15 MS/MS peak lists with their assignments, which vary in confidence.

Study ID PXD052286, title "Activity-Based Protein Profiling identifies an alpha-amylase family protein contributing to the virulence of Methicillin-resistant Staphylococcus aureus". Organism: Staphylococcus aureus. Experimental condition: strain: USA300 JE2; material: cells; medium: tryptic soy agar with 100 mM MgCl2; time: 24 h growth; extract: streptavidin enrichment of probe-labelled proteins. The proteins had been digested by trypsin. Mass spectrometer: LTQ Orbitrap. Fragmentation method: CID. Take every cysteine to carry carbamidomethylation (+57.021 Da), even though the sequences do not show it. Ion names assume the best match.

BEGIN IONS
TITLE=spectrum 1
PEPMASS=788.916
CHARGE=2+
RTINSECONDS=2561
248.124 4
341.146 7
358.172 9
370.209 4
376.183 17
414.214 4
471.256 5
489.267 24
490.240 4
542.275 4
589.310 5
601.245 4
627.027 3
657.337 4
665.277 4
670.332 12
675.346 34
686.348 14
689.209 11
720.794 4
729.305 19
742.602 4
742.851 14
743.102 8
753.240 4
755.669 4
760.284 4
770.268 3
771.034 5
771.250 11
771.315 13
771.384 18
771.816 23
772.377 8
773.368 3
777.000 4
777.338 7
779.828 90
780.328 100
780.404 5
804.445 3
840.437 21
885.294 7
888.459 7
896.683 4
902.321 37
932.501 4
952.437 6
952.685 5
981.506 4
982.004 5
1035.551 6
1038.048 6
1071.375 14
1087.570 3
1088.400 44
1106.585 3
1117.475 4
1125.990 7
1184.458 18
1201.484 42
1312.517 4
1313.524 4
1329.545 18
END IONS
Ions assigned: {"1035.55": "y9", "1106.59": "y10 +A", "542.28": "b5", "780.40": "p-NH3^2+"}
Call: EIDLASSLQQTMLK
Confidence: low
Not ruled out: none

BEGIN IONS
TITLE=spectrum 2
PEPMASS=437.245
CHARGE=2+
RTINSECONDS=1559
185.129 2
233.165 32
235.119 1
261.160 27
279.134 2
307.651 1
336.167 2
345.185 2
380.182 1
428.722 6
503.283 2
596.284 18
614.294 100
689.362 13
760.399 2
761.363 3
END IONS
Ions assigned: {"503.28": "y5", "689.36": "y6 +W", "345.19": "y6^2+", "760.40": "y7 +A", "185.13": "b2 +IA"}
Call: IAWIEGGK
Confidence: high
Not ruled out: none
Calculated mass: 872.4756 Da | Backbone bonds with an ion: 3 of 7

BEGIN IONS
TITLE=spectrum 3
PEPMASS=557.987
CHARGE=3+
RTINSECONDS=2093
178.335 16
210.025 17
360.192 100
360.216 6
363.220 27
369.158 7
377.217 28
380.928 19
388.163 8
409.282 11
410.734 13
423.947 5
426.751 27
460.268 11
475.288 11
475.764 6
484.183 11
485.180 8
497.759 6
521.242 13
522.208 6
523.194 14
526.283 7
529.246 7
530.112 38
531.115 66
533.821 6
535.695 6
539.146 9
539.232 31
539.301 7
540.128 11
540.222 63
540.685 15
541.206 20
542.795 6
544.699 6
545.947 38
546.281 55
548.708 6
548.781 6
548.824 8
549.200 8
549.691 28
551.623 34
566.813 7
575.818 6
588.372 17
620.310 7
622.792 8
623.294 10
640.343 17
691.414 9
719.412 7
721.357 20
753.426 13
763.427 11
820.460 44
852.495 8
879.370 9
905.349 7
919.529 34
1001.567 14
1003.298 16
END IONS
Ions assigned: {"475.29": "y5", "588.37": "y6 +L", "719.41": "y7 +M", "820.46": "y8 +T", "410.73": "y8^2+", "919.53": "y9 +V", "460.27": "y9^2+", "640.34": "b6", "753.43": "b7 +I", "377.22": "b7^2+", "852.50": "b8 +V", "426.75": "b8^2+", "542.80": "b10^2+ +TM", "763.43": "b15^2+"}
Call: SVKPNNIVTMLSAGIK
Confidence: fairly high
Not ruled out: none
Calculated mass: 1670.9389 Da | Backbone bonds with an ion: 7 of 15

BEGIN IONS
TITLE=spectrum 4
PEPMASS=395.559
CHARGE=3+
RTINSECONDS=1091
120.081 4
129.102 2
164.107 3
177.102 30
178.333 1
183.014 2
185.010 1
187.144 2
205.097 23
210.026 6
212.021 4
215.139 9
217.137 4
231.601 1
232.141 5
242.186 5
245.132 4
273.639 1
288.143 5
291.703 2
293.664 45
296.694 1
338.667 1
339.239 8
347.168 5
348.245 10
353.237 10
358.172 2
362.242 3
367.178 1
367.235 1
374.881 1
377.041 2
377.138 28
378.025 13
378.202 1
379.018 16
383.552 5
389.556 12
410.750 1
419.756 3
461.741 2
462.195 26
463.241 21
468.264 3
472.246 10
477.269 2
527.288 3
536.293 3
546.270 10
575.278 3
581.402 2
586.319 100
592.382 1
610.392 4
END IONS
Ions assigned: {"232.14": "y2 +GR", "347.17": "y3 +D", "462.20": "y4 +D", "231.60": "y4^2+", "575.28": "y5 +L", "288.14": "y5^2+", "338.67": "y6^2+ +T", "367.18": "y7^2+ +G", "472.25": "y9^2+ +PI", "536.29": "y10^2+ +K", "242.19": "b2 +IK", "339.24": "b3 +P", "610.39": "b6 +IGT", "362.24": "b7^2+ +L", "419.76": "b8^2+ +D", "477.27": "b9^2+ +D", "358.17": "y7-H2O^2+", "463.24": "y9-H2O^2+", "527.29": "y10-H2O^2+", "592.38": "b6-H2O", "296.69": "b6-H2O^2+", "353.24": "b7-H2O^2+", "410.75": "b8-H2O^2+", "468.26": "b9-H2O^2+", "389.56": "p-H2O^3+"}
Call: IKPIGTLDDGR
Confidence: high
Not ruled out: none
Calculated mass: 1183.6561 Da | Backbone bonds with an ion: 9 of 10

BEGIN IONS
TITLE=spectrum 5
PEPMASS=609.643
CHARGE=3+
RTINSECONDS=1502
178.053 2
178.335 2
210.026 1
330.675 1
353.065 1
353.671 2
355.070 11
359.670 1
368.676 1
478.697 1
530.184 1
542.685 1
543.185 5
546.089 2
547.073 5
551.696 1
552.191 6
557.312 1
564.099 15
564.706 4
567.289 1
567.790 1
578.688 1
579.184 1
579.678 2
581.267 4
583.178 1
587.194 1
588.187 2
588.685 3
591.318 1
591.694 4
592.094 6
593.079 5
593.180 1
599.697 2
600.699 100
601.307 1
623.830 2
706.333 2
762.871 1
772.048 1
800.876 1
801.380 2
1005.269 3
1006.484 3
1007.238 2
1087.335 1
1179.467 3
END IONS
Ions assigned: {"581.27": "y4", "800.88": "y13^2+", "567.29": "b10^2+", "623.83": "b11^2+ +I", "762.87": "b13^2+ +YD", "706.33": "y11-NH3^2+", "567.79": "b10^2+ iso1", "801.38": "y13^2+ iso1"}
Call: ILDGHQLNQNIYDQR
Confidence: fairly high
Not ruled out: none
Calculated mass: 1825.9071 Da | Backbone bonds with an ion: 4 of 14

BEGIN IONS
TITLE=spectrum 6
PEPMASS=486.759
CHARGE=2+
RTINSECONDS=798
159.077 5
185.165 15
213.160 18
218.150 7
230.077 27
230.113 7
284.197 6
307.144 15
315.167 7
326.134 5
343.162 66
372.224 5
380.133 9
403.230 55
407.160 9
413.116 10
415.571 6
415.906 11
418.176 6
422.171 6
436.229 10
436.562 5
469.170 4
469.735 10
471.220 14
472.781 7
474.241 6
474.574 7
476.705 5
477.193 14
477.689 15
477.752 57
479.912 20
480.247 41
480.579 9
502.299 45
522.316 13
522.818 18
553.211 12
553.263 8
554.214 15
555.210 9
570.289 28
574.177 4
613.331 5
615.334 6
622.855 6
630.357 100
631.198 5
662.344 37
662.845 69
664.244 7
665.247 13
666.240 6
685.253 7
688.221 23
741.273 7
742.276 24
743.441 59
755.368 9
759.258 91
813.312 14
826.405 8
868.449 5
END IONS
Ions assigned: {"218.15": "y2 +AK", "403.23": "y4 +GQ", "502.30": "y5 +V", "630.36": "y6 +Q", "743.44": "y7 +I", "372.22": "y7^2+", "230.08": "b2 +ND", "343.16": "b3 +I", "471.22": "b4 +Q", "570.29": "b5 +V", "755.37": "b7 +GQ", "826.41": "b8 +A", "613.33": "y6-NH3", "326.13": "b3-NH3", "553.26": "b5-NH3", "315.17": "a3", "477.75": "p-H2O^2+"}
Call: NDIQVGQAK
Confidence: high
Not ruled out: none
Calculated mass: 971.5036 Da | Backbone bonds with an ion: 6 of 8

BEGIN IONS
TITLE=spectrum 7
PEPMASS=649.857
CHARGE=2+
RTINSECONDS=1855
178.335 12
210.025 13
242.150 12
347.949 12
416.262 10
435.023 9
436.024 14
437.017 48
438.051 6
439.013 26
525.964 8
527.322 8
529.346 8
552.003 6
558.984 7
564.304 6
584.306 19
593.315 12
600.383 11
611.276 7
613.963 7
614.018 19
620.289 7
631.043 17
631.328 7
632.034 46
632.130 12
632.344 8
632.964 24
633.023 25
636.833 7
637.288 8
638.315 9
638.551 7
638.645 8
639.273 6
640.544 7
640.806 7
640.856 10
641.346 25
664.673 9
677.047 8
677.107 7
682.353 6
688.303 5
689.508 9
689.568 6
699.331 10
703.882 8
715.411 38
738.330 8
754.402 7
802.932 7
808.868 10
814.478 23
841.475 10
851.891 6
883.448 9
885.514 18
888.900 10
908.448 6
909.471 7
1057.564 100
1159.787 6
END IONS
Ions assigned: {"416.26": "y3 +QLR", "529.35": "y4 +L", "600.38": "y5 +A", "715.41": "y6 +D", "814.48": "y7 +V", "885.51": "y8 +A", "1057.56": "y10 +GD", "593.32": "y11^2+ +Q", "242.15": "b2 +IQ", "584.31": "b6", "699.33": "b7 +D", "883.45": "b9 +AL", "640.86": "p-H2O^2+", "641.35": "p-NH3^2+"}
Call: IQGDAVDALQLR
Confidence: high
Not ruled out: none
Calculated mass: 1297.6990 Da | Backbone bonds with an ion: 8 of 11

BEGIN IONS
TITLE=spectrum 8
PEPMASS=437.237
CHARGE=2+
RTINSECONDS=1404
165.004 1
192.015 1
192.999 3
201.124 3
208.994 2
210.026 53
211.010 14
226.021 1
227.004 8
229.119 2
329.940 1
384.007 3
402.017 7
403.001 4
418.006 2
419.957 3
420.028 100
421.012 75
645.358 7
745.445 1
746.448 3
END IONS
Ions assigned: {"645.36": "y6", "229.12": "b2 +DI", "201.12": "a2"}
Call: DIAQELGK
Confidence: low
Not ruled out: none

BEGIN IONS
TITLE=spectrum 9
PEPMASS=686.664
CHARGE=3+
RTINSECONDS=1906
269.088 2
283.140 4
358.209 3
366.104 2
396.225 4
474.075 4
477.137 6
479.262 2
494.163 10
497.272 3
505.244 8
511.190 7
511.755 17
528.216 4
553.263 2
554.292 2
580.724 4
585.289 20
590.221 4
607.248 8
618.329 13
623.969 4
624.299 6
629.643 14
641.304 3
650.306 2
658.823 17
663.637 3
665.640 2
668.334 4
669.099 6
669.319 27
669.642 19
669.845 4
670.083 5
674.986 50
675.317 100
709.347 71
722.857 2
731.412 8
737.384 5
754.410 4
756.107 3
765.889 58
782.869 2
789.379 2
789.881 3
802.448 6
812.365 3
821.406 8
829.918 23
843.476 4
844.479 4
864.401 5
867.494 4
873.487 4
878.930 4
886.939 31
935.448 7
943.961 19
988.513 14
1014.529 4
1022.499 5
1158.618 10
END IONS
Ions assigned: {"812.37": "y6", "1022.50": "y8 +PL", "511.76": "y8^2+", "585.29": "y9^2+ +F", "658.82": "y10^2+ +F", "709.35": "y11^2+ +T", "765.89": "y12^2+ +I", "829.92": "y13^2+ +Q", "886.94": "y14^2+ +N", "943.96": "y15^2+ +N", "629.64": "y15^3+", "528.22": "b5", "641.30": "b6 +I", "650.31": "y10-NH3^2+", "821.41": "y13-NH3^2+", "935.45": "y15-NH3^2+", "269.09": "b3-NH3", "511.19": "b5-NH3"}
Call: GNNNQITFFPLQENEHR
Confidence: high
Not ruled out: none
Calculated mass: 2056.9715 Da | Backbone bonds with an ion: 9 of 16

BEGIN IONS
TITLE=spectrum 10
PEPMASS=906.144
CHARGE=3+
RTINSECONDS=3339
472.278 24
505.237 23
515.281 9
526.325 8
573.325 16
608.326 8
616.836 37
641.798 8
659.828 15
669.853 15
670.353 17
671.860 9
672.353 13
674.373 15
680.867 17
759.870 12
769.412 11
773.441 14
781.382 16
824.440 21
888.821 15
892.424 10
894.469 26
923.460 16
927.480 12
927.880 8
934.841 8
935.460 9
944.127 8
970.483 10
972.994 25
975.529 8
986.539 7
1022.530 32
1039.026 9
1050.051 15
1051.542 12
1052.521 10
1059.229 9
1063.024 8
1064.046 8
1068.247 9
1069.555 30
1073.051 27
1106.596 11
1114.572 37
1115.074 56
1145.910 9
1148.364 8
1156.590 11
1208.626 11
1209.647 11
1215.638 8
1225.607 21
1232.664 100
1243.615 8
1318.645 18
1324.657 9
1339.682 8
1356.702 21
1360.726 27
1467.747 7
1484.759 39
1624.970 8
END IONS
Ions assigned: {"505.24": "y4", "781.38": "y6 +YI", "1022.53": "y8 +LQ", "1232.66": "y10 +PI", "616.84": "y10^2+", "1360.73": "y11 +Q", "680.87": "y11^2+", "824.44": "y14^2+ +SSI", "1039.03": "y18^2+", "526.33": "b5", "769.41": "b7 +NE", "970.48": "b9 +SN", "1069.56": "b10 +V", "1156.59": "b11 +S", "1243.62": "b12 +S", "1356.70": "b13 +I", "1484.76": "b14 +Q", "892.42": "y7-NH3", "1215.64": "y10-NH3", "608.33": "y10-NH3^2+", "671.86": "y11-H2O^2+", "672.35": "y11-NH3^2+", "1051.54": "b10-H2O", "1052.52": "b10-NH3", "1225.61": "b12-H2O", "1339.68": "b13-NH3", "1467.75": "b14-NH3"}
Call: LIDALNESNVSSIQPILQYIESNR
Confidence: high
Not ruled out: none
Calculated mass: 2715.4079 Da | Backbone bonds with an ion: 12 of 23

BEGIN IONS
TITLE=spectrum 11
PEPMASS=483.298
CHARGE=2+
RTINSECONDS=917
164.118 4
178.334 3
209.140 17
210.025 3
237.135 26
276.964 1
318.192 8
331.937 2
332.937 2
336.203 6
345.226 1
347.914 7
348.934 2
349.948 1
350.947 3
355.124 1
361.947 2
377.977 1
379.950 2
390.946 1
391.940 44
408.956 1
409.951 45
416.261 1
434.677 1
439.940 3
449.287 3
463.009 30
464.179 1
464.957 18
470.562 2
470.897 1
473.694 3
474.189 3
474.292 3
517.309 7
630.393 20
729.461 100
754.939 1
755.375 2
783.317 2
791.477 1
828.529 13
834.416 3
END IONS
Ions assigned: {"345.23": "y3 +VAR", "416.26": "y4 +A", "517.31": "y5 +T", "630.39": "y6 +I", "729.46": "y7 +V", "828.53": "y8 +V", "237.14": "b2 +HV", "336.20": "b3 +V", "449.29": "b4 +I", "791.48": "b8", "318.19": "b3-H2O", "209.14": "a2", "474.29": "p-H2O^2+"}
Call: HVVITAVAR
Confidence: high
Not ruled out: none
Calculated mass: 964.5818 Da | Backbone bonds with an ion: 7 of 8

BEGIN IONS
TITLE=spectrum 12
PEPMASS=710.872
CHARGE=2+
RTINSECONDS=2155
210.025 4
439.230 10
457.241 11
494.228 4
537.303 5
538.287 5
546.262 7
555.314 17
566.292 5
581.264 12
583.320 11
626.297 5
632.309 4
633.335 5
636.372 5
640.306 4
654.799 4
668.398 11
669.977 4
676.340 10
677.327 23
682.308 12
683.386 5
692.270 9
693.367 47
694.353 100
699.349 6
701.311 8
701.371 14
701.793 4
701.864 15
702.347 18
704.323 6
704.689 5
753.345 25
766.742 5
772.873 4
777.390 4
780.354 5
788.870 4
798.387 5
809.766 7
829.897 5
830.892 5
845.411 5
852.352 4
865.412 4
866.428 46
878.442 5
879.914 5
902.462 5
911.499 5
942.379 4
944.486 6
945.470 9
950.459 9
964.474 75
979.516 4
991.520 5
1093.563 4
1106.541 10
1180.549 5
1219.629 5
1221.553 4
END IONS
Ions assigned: {"494.23": "y4", "581.26": "y5 +S", "682.31": "y6 +T", "753.35": "y7 +A", "866.43": "y8 +I", "979.52": "y9 +I", "1093.56": "y10 +N", "555.31": "b5", "668.40": "b6 +I", "537.30": "b5-H2O", "538.29": "b5-NH3", "701.86": "p-H2O^2+"}
Call: LDVNIIATSDMTK
Confidence: high
Not ruled out: none
Calculated mass: 1419.7279 Da | Backbone bonds with an ion: 7 of 12

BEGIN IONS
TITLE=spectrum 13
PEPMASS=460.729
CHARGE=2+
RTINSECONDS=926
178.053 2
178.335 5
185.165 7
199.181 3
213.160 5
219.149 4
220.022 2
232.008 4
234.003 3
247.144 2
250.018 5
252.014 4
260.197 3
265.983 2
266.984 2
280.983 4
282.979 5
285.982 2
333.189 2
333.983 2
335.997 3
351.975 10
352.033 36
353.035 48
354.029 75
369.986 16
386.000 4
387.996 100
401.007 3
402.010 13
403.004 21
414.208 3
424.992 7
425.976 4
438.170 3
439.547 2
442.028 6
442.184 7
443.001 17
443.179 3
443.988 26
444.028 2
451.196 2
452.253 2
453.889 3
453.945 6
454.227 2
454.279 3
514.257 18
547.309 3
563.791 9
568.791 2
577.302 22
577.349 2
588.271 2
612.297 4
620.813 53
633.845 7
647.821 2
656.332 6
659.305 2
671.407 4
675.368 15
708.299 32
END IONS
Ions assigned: {"333.19": "y3 +ASR", "708.30": "y6 +DEM", "213.16": "b2 +VI", "588.27": "b5 +DEM", "659.31": "b6 +A", "185.17": "a2"}
Call: VIDEMASR
Confidence: medium
Not ruled out: none

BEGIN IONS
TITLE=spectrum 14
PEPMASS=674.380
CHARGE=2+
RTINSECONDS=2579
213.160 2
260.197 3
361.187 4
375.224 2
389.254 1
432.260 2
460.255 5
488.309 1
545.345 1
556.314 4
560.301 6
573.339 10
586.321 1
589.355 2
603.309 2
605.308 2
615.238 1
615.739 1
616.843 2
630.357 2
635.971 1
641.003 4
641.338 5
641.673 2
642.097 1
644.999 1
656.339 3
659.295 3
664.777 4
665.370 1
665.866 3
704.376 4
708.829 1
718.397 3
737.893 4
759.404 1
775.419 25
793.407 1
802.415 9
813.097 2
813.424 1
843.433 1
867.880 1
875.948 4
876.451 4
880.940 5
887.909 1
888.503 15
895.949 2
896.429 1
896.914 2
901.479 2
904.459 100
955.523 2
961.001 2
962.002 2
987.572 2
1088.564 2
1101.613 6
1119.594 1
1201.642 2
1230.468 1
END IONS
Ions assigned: {"260.20": "y2 +LK", "375.22": "y3 +D", "488.31": "y4 +I", "589.36": "y5 +T", "718.40": "y6 +E", "775.42": "y7 +G", "888.50": "y8 +L", "987.57": "y9 +V", "1101.61": "y10 +N", "361.19": "b3 +VFN", "460.26": "b4 +V", "573.34": "b5 +L", "630.36": "b6 +G", "759.40": "b7 +E", "1088.56": "b10 +TID", "1201.64": "b11 +L", "556.31": "b5-NH3", "955.52": "b9-H2O", "432.26": "a4", "545.35": "a5", "665.37": "p-H2O^2+", "665.87": "p-NH3^2+"}
Call: VFNVLGETIDLK
Confidence: high
Not ruled out: none
Calculated mass: 1346.7446 Da | Backbone bonds with an ion: 10 of 11

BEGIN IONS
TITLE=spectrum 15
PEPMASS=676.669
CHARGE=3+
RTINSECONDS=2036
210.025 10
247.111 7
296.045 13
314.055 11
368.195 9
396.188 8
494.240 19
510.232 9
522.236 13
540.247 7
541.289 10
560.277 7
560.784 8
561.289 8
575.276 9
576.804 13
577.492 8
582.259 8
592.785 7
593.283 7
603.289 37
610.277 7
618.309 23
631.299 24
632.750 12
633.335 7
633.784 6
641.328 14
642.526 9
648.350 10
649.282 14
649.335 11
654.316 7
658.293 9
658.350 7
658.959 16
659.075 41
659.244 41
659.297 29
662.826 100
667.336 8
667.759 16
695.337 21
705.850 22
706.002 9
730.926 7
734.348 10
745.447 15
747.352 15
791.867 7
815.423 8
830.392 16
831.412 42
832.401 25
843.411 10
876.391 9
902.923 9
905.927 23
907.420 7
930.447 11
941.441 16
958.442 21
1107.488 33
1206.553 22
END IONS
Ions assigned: {"561.29": "y5", "618.31": "y6 +G", "747.35": "y7 +E", "876.39": "y8 +E", "541.29": "b10^2+", "576.80": "b11^2+ +A", "641.33": "b12^2+ +E", "705.85": "b13^2+ +E", "734.35": "b14^2+ +G", "791.87": "b15^2+ +D", "905.93": "b17^2+ +DI", "941.44": "b18^2+ +A", "695.34": "y13-H2O^2+", "843.41": "y16-NH3^2+"}
Call: STHVPVLFEAAEEGDDIAK
Confidence: fairly high
Not ruled out: none
Calculated mass: 2026.9848 Da | Backbone bonds with an ion: 8 of 18